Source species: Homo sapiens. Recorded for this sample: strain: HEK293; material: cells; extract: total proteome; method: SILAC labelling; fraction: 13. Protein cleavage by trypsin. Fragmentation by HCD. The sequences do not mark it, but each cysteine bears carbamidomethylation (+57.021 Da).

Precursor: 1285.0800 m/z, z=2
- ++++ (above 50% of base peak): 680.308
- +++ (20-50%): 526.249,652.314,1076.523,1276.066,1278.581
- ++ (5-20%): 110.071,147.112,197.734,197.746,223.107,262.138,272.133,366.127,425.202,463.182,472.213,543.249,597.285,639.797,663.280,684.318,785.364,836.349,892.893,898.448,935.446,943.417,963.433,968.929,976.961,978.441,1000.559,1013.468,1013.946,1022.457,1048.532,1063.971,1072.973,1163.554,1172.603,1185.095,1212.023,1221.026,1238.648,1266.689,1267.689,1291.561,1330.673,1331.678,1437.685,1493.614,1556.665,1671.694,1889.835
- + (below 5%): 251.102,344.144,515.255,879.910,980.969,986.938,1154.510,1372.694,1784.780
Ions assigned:
immonium H	110.07
y1	147.11
y2	262.14
b2	272.13
internal DDL	344.14
internal SDY	366.13
y3	425.20
b4	472.21
a5	515.26
y4	526.25
b5	543.25
y5	597.29
b11^2	639.80
a6	652.31
b6-NH3	663.28
b6	680.31
y6	684.32
y7	785.36
b14^2	836.35
b15^2	892.89
y8	898.45
a8	935.45
b16^2	943.42
b8	963.43
b17^2	986.94
y9	1013.47
y17^2	1013.95
b18^2	1022.46
a9	1048.53
b19-H2O^2	1063.97
b19^2	1072.97
b9	1076.52
b20^2	1154.51
b10	1163.55
b21^2	1212.02
precursor-H2O^2	1276.07
b11	1278.58
y11	1291.56
y13	1493.61
b13	1556.67
b14	1671.69
b15	1784.78
y16	1889.84
Candidate: RDAEAHPWLSDYDDLTSATYDK - good
Formula: C112H161N29O41
Theoretical neutral mass: 2568.1405 Da
Bond coverage: 17 of 21
Taxon: Homo sapiens
Observed mass: 2568.145 Da
Residues whose order the peaks leave open: R1-D2, A3-E4, P7-W8, Y12-D13